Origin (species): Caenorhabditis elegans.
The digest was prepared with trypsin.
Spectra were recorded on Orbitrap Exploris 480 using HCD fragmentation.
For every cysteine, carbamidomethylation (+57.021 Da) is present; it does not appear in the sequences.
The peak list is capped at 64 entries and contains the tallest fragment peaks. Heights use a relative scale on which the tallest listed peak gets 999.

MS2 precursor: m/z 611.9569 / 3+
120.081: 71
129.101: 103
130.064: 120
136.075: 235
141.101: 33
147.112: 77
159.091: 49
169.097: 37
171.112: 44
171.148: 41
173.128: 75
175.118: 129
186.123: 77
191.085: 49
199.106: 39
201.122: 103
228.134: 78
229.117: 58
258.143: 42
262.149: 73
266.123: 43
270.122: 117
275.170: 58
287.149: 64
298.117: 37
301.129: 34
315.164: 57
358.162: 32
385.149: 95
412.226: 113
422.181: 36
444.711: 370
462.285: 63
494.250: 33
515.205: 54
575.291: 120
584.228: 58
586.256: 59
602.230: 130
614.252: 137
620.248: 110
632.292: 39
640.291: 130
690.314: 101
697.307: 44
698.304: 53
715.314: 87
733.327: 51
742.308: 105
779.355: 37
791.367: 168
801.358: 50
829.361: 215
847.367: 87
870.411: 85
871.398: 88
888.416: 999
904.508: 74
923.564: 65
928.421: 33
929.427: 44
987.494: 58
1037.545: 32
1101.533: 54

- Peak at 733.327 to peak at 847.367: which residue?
  The peaks are 114.040 apart, matching asparagine (N) with residue mass 114.043.

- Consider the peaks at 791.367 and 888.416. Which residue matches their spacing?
  The residue mass of proline (P) is 97.053, which matches the gap of 97.049.

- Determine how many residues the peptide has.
  Its length is 15 residues.

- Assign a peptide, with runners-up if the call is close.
  QWSMSINVPTDYHQK
Confidence: confident, 99%
Close rivals: none

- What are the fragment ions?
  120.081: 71 [unknown]
129.101: 103 [y1-H2O]
130.064: 120 [unknown]
136.075: 235 [immonium Y]
141.101: 33 [unknown]
147.112: 77 [y1]
159.091: 49 [immonium W]
169.097: 37 [unknown]
171.112: 44 [internal PT-CO]
171.148: 41 [unknown]
173.128: 75 [internal SI-CO]
175.118: 129 [unknown]
186.123: 77 [unknown]
191.085: 49 [unknown]
199.106: 39 [internal PT]
201.122: 103 [internal SI]
228.134: 78 [internal IN]
229.117: 58 [unknown]
258.143: 42 [y2-NH3]
262.149: 73 [unknown]
266.123: 43 [internal HQ]
270.122: 117 [unknown]
275.170: 58 [y2]
287.149: 64 [a2]
298.117: 37 [b2-NH3]
301.129: 34 [internal YH]
315.164: 57 [internal SIN]
358.162: 32 [unknown]
385.149: 95 [b3-NH3]
412.226: 113 [y3]
422.181: 36 [unknown]
444.711: 370 [y7++]
462.285: 63 [unknown]
494.250: 33 [y8++]
515.205: 54 [b4-H2O]
575.291: 120 [y4]
584.228: 58 [unknown]
586.256: 59 [unknown]
602.230: 130 [b5-H2O]
614.252: 137 [internal PTDYH]
620.248: 110 [b5]
632.292: 39 [unknown]
640.291: 130 [unknown]
690.314: 101 [y5]
697.307: 44 [unknown]
698.304: 53 [unknown]
715.314: 87 [b6-H2O]
733.327: 51 [b6]
742.308: 105 [internal PTDYHQ]
779.355: 37 [unknown]
791.367: 168 [y6]
801.358: 50 [unknown]
829.361: 215 [b7-H2O]
847.367: 87 [b7]
870.411: 85 [y7-H2O]
871.398: 88 [y7-NH3]
888.416: 999 [y7]
904.508: 74 [unknown]
923.564: 65 [unknown]
928.421: 33 [b8-H2O]
929.427: 44 [b8-NH3]
987.494: 58 [y8]
1037.545: 32 [unknown]
1101.533: 54 [y9]

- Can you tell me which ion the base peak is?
  The ion observed at m/z 888.416 is y7. It represents the last 7 residues (PTDYHQK), charge 1+.

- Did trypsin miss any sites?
  No missed cleavages.

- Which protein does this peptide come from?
  K Homology domain-containing protein (vgln-1, Q17832), residues 1006 to 1020.

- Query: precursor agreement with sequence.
  m/z calculated: 611.9578. Resulting error: -1.5 ppm.